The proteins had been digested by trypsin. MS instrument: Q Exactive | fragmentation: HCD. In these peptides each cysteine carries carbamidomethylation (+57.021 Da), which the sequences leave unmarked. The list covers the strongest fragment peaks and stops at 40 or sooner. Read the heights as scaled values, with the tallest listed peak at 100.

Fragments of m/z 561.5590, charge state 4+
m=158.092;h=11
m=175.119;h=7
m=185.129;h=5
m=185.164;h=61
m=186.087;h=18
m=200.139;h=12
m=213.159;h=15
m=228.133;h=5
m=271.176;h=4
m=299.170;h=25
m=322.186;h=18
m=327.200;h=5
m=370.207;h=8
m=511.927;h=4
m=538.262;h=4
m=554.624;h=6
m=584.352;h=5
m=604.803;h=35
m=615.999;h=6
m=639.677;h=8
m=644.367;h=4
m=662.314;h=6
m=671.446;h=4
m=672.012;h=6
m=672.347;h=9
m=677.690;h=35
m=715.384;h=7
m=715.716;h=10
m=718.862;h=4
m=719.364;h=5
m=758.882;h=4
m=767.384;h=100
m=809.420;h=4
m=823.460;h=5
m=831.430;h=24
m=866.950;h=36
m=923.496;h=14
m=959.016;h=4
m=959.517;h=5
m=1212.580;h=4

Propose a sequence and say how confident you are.
#1 VINALAKPIDGRGEISASEFR (near certain)

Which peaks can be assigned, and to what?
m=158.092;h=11 y1-NH3
m=175.119;h=7 y1
m=185.129;h=5 AL internal
m=185.164;h=61 a2
m=186.087;h=18 NA internal
m=200.139;h=12 AK internal
m=213.159;h=15 b2
m=228.133;h=5 IN internal
m=271.176;h=4 ?
m=299.170;h=25 INA internal
m=322.186;h=18 y2
m=327.200;h=5 b3
m=370.207;h=8 NALA internal
m=511.927;h=4 y14+++
m=538.262;h=4 y4
m=554.624;h=6 y15+++
m=584.352;h=5 ?
m=604.803;h=35 y11++
m=615.999;h=6 y17+++
m=639.677;h=8 y18+++
m=644.367;h=4 ?
m=662.314;h=6 y12++
m=671.446;h=4 ?
m=672.012;h=6 ?
m=672.347;h=9 ?
m=677.690;h=35 y19+++
m=715.384;h=7 y20+++
m=715.716;h=10 y20+++ iso1
m=718.862;h=4 y13++
m=719.364;h=5 y13++ iso1
m=758.882;h=4 ?
m=767.384;h=100 y14++
m=809.420;h=4 y7
m=823.460;h=5 ?
m=831.430;h=24 y15++
m=866.950;h=36 y16++
m=923.496;h=14 y17++
m=959.016;h=4 y18++
m=959.517;h=5 y18++ iso1
m=1212.580;h=4 ?

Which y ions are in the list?
y1, y2, y4, y7, y11, y12, y13, y14, y15, y16, y17, y18, y19 and y20.

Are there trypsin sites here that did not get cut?
Total missed: 1 (after R12).

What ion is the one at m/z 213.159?
Identity of m/z 213.159: b2 - the first 2 residues (VI), charge 1+.